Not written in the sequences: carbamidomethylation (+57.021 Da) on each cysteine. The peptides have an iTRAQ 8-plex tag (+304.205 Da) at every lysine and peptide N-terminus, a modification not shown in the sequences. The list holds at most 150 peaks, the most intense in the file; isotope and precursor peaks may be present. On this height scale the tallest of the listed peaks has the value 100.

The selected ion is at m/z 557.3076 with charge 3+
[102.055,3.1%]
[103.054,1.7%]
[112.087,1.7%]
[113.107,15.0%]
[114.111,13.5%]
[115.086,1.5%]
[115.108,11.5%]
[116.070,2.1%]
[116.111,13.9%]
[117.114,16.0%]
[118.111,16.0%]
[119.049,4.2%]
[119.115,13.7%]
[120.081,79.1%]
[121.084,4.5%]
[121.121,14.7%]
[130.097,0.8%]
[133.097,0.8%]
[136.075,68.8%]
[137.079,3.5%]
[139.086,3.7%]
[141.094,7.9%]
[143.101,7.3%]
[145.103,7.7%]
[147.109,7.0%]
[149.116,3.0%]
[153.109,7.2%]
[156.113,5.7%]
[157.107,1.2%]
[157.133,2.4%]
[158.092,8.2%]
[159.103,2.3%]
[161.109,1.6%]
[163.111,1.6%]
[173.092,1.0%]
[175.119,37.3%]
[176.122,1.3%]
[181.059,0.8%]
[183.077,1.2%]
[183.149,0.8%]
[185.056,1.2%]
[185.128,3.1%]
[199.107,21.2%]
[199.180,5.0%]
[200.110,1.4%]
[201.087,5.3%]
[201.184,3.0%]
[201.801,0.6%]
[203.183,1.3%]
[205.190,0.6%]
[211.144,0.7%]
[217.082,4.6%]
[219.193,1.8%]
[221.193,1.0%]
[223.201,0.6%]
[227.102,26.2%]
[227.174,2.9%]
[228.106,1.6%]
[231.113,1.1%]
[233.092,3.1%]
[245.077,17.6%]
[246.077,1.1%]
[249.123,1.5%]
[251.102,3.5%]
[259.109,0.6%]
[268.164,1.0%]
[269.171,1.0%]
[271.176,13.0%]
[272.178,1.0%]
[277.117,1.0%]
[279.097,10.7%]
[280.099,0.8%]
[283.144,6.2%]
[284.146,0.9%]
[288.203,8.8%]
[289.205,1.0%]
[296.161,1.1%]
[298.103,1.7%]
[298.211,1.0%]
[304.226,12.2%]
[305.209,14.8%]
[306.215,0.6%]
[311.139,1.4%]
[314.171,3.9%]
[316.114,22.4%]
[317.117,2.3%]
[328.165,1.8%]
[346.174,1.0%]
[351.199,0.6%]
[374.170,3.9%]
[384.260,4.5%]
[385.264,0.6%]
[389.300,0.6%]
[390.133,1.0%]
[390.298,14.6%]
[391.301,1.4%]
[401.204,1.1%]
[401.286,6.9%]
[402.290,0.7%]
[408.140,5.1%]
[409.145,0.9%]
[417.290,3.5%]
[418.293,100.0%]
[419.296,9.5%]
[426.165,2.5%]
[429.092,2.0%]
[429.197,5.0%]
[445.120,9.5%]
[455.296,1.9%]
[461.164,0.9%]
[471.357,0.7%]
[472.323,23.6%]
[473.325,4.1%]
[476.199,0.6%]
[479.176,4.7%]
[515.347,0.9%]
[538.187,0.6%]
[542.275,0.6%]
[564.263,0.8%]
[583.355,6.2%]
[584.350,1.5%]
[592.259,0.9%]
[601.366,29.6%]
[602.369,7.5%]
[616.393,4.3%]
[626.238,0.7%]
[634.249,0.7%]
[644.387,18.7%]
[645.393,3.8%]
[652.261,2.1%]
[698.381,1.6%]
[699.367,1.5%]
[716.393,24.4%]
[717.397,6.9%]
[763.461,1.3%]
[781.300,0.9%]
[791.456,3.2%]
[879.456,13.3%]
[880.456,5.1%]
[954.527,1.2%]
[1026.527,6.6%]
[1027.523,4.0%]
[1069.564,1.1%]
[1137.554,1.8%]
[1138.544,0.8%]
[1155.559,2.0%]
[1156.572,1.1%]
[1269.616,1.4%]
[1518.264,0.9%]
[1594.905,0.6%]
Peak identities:
175.119 → y1
288.203 → y2
401.286 → y3
472.323 → y4
601.366 → y5
716.393 → y6
879.456 → y7
1026.527 → y8
1155.559 → y9
418.293 → b1
515.347 → b2
644.387 → b3
791.456 → b4
954.527 → b5
1069.564 → b6
1269.616 → b8
157.107 → y1-H2O
158.092 → y1-NH3
271.176 → y2-NH3
384.260 → y3-NH3
455.296 → y4-NH3
583.355 → y5-H2O
584.350 → y5-NH3
698.381 → y6-H2O
699.367 → y6-NH3
1137.554 → y9-H2O
390.298 → a1
616.393 → a3
763.461 → a4
157.133 → internal AL-CO
173.092 → internal EA-CO
183.077 → internal EA-H2O
185.128 → internal AL
199.107 → internal PE-CO
199.180 → internal LL-CO
201.087 → internal EA
217.082 → internal DE-CO
227.102 → internal PE
227.174 → internal LL
245.077 → internal DE
249.123 → internal EF-CO
251.102 → internal YD-CO
259.109 → internal EF-H2O
277.117 → internal EF
279.097 → internal YD
283.144 → internal FY-CO
296.161 → internal EAL-H2O
298.103 → internal DEA-H2O
298.211 → internal ALL
311.139 → internal FY
314.171 → internal EAL
316.114 → internal DEA
374.170 → internal PEF
390.133 → internal YDE-H2O
408.140 → internal YDE
426.165 → internal FYD
429.197 → internal DEAL
479.176 → internal YDEA
652.261 → internal PEFYD
781.300 → internal PEFYDE
102.055 → imm. E
112.087 → imm. R-NH3
136.075 → imm. Y
305.209 → cleaved tag
113.107 → reporter ion
114.111 → reporter ion
115.108 → reporter ion
116.111 → reporter ion
117.114 → reporter ion
118.111 → reporter ion
119.115 → reporter ion
121.121 → reporter ion
137.079 → imm. Y 13C
176.122 → y1 13C
200.110 → internal PE-CO 13C
228.106 → internal PE 13C
246.077 → internal DE 13C
272.178 → y2-NH3 13C
280.099 → internal YD 13C
284.146 → internal FY-CO 13C
289.205 → y2 13C
306.215 → cleaved tag 13C
317.117 → internal DEA 13C
385.264 → y3-NH3 13C
391.301 → a1 13C
402.290 → y3 13C
409.145 → internal YDE 13C
419.296 → b1 13C
473.325 → y4 13C
602.369 → y5 13C
645.393 → b3 13C
717.397 → y6 13C
880.456 → y7 13C
1027.523 → y8 13C
1138.544 → y9-H2O 13C
1156.572 → y9 13C
Possible sequences:
1. LPEFYDEALLR - 99%
Mods: only the fixed ones | Monoisotopic mass: 1668.9030 Da | Share of listed intensity explained: 79% | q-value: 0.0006 | Measured neutral mass: 1668.901 Da | Residues the ladder does not order: none

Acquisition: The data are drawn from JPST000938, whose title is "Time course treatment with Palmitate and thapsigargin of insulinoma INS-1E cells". Source species: Rattus rattus. Conditions of this sample: material: INS-1E insulinoma cells; strain: INS-1E. Digestion of the proteins employed trypsin. Acquisition details: instrument LTQ Orbitrap Velos, fragmentation HCD.